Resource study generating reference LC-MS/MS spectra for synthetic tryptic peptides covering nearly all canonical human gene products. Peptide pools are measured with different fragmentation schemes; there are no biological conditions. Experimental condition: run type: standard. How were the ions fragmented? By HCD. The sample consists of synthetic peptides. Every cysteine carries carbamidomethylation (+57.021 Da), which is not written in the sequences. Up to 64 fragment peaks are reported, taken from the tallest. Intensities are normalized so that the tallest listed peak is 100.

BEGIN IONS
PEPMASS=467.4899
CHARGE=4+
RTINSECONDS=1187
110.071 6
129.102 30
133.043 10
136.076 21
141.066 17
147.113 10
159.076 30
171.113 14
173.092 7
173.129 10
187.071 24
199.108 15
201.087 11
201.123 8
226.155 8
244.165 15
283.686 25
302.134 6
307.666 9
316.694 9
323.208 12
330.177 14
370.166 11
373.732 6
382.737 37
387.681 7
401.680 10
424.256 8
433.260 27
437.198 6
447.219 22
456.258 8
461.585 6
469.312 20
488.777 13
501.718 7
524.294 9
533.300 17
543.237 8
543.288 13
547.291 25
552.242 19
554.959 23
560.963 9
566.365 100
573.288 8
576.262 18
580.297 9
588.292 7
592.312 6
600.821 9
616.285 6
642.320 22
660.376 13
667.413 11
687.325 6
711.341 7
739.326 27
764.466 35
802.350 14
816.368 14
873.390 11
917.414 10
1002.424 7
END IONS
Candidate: GEIRDACAETPTPPKPK
Assignment confidence: 99%
PTMs: only the fixed ones; Monoisotopic mass: 1865.9305 Da; Share of listed intensity explained: 65%; Observed mass: 1865.930 Da; Order not shown by the fragments: G1-E2, I3-R4, D5-A6, P14-K15
Peak labels: 566.365 [y5] | 382.737 [y7²⁺] | 764.466 [y7] | 129.102 [y1-H2O] | 159.076 [a2] | 433.260 [y8²⁺] | 283.686 [y5²⁺] | 187.071 [b2] | 642.320 [b6] | 469.312 [y4] | 552.242 [b10²⁺] | 533.300 [y10²⁺] | 244.165 [y2] | 199.108 [int. TP] | 802.350 [b7] | 171.113 [int. TP-CO] | 488.777 [y9-H2O²⁺] | 323.208 [int. PPK] | 873.390 [b8] | 201.087 [int. AE] | 667.413 [y6] | 133.043 [imm. C(cam)] | 401.680 [b7²⁺] | 147.113 [y1] | 560.963 [y15³⁺] | 524.294 [y10-H2O²⁺] | 226.155 [y2-H2O] | 456.258 [b4] | 543.237 [b10-H2O²⁺] | 424.256 [y8-H2O²⁺] | 1002.424 [b9] | 501.718 [b9²⁺] | 173.092 [int. AE-CO] | 373.732 [y7-H2O²⁺] | 302.134 [int. AET] | 437.198 [b8²⁺]